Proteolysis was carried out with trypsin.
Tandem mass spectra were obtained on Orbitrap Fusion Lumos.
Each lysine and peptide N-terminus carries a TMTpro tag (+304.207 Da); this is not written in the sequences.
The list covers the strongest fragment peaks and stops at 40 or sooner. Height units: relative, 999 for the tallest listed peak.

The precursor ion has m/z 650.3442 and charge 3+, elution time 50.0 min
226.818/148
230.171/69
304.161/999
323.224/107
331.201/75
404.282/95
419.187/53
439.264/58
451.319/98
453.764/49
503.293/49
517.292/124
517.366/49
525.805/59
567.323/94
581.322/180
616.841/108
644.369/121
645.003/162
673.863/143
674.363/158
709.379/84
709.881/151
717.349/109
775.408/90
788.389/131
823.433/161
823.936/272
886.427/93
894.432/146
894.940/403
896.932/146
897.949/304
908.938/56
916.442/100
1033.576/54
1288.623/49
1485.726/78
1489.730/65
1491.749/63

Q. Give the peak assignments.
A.
304.161,y2
419.187,y3
717.349,y6
788.389,y7
916.442,y8
1288.623,y11
331.201,b3²⁺
1033.576,b6
517.292,b6²⁺
581.322,b7²⁺
616.841,b8²⁺
673.863,b9²⁺
709.379,b10²⁺
823.433,b12²⁺
644.369,b3-NH3
775.408,b4-NH3
674.363,b9²⁺ isotope
823.936,b12²⁺ isotope

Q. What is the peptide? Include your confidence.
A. RAEMLQQANALDER (almost certain)

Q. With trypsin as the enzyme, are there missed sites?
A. 1 missed, following R1.

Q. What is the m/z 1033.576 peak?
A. At m/z 1033.576 the ion is b6, which denotes the first 6 residues (RAEMLQ), charge 1+.

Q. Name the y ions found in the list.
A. y2, y3, y6, y7, y8 and y11.